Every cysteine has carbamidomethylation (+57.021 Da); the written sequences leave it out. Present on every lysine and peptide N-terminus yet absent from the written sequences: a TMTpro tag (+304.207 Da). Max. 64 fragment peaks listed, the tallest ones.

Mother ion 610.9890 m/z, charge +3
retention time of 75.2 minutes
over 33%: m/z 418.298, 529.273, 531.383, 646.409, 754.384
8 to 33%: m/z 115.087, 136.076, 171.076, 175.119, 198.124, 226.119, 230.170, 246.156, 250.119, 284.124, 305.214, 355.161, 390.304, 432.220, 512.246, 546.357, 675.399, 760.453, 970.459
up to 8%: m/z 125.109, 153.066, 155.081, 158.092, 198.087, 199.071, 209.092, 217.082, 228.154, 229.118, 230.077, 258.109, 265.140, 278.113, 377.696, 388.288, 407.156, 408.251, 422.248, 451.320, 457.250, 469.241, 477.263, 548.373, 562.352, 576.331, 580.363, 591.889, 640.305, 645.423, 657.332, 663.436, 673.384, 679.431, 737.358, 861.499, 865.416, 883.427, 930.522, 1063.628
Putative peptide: ILDNTSEPQPGEAR
Posterior probability: 0.99
Lower-ranked matches: none found
Calculated mass: 1829.9444 Da | Precursor error: +0.4 ppm | Explained intensity: 74% | Species: Homo sapiens | Order taken from the database: G11-E12
What each peak is:
754.38 → y7
529.27 → y5
418.30 → b1
646.41 → b3
531.38 → b2
226.12 → int. PQ
246.16 → y2
760.45 → b4
175.12 → y1
512.25 → y5-NH3
305.21 → intact tag
390.30 → a1
198.12 → int. PQ-CO
970.46 → y9
284.12 → int. PGE
355.16 → int. EPQ
432.22 → y4
883.43 → y8
640.31 → y6-NH3
930.52 → b6-H2O
657.33 → y6
265.14 → y5 2+
199.07 → int. SE-H2O
861.50 → b5
230.08 → int. DN
155.08 → int. PG
865.42 → y8-H2O
229.12 → int. LD
377.70 → y7 2+
217.08 → int. SE
258.11 → int. GEA
158.09 → y1-NH3
737.36 → y7-NH3

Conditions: Sample source (organism): Homo sapiens. Peptides were produced with trypsin as the protease. Tandem mass spectra were obtained on Orbitrap Exploris 480 by means of HCD fragmentation.